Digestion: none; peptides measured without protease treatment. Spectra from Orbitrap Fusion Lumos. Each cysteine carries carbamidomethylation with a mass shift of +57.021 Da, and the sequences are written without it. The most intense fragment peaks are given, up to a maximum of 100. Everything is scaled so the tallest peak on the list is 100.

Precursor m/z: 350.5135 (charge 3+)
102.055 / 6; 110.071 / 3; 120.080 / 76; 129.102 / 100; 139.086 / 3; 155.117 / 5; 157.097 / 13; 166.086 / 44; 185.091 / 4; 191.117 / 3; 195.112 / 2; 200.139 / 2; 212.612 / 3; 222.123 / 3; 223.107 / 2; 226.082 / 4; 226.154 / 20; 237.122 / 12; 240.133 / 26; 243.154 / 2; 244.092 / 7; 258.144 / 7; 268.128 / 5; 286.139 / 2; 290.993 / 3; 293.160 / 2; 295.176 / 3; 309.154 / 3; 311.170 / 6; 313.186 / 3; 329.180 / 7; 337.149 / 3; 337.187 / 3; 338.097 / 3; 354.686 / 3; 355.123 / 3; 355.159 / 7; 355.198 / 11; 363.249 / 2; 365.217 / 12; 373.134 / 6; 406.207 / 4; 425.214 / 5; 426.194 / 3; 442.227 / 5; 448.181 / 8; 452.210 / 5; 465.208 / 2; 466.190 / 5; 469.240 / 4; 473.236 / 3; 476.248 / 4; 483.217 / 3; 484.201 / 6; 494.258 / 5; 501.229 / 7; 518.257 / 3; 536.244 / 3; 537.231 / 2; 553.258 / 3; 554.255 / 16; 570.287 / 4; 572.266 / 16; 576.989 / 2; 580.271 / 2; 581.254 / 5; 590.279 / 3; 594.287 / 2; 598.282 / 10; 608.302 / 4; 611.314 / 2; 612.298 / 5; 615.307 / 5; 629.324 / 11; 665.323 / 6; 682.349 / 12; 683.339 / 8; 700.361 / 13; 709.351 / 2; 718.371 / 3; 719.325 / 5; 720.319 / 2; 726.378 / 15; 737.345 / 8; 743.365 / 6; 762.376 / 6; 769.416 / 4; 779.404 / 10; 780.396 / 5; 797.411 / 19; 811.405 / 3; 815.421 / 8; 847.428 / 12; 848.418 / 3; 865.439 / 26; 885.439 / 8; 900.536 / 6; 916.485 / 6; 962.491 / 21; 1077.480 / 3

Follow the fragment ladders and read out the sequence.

Since the precursor at m/z 350.5135 has charge 3+, its neutral mass is 1048.519 Da.

Reading from the C-terminal end, the y series starts at water plus a proton (19.018):
y1 166.086: +147.068 = F
y2 237.122: +71.036 = A
y3 365.217: +128.095 = K
y4 494.258: +129.041 = E
y5 608.302: +114.044 = N
y6 737.345: +129.043 = E
y7 865.439: +128.094 = K
y8 962.491: +97.052 = P
The last y ion falls 87.03 short of MH+, which corresponds to S

b series read N-terminus first; origin at a proton (1.007):
b2 185.091: +184.084 = tentatively P + S, order unknown
b3 313.186: +128.095 = K
b4 442.227: +129.041 = E

Peptide match SPKENEKAF; calc. mass 1048.519 Da.

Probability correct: 99%
Ions assigned: 166.086 y1, 237.122 y2, 365.217 y3, 494.258 y4, 608.302 y5, 737.345 y6, 865.439 y7, 962.491 y8, 185.091 b2, 313.186 b3, 157.097 b3++, 442.227 b4, 476.248 y4-H2O, 720.319 y6-NH3, 847.428 y7-H2O, 848.418 y7-NH3, 473.236 y8-NH3++, 295.176 b3-H2O, 212.612 b4-H2O++, 311.170 internal EKA-H2O, 329.180 internal EKA, 337.187 internal PKE-H2O, 355.123 internal ENE-H2O, 355.198 internal PKE, 373.134 internal ENE, 469.240 internal PKEN, 501.229 internal KENE, 598.282 internal PKENE, 726.378 internal PKENEK, 102.055 immonium E, 120.080 immonium F